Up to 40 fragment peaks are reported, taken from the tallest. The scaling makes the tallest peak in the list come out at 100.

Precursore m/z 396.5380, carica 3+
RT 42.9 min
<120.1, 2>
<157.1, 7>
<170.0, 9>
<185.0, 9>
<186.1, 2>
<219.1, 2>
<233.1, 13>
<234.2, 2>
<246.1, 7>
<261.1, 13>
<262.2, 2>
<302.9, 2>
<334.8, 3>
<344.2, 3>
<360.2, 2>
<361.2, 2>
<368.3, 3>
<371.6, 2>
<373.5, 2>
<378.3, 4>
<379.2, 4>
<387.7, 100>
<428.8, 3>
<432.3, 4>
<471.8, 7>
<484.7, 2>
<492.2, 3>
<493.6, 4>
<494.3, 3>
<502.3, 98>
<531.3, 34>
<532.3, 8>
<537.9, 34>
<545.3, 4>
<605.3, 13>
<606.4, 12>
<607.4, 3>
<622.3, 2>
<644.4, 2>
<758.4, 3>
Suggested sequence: LAFNHLMDAR
Est. probability: 0.99
Mods: none
Chemical formula: C52H82N16O14S
Calculated monoisotopic mass: 1186.5917 Da
Mass error: +0.4 ppm
Intensity explained: 42%
Cleavages seen: 7 of 9
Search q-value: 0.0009
Order taken from the database: N4-H5, A9-R10
Annotation:
- 120.1: imm(F)
- 185.0: b2
- 246.1: y2
- 344.2: y3-NH3
- 361.2: y3
- 428.8: y7++
- 471.8: b8++
- 492.2: y4
- 502.3: y8++
- 537.9: y9++
- 605.3: y5

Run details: Sample details: run type: fraction series; organism: Methanosaeta and Candidatus Velamenicoccus archaeovorus (enrichment culture); material: cells; medium: methanogenic medium with limonene as carbon source; extract: 10 000 S pellet (10kS cells); fraction: gel slice 04. The proteins were cleaved with trypsin. Fragmentation by CID; spectra measured on LTQ Orbitrap Velos. The fragment scans are low resolution (about ±0.5 m/z).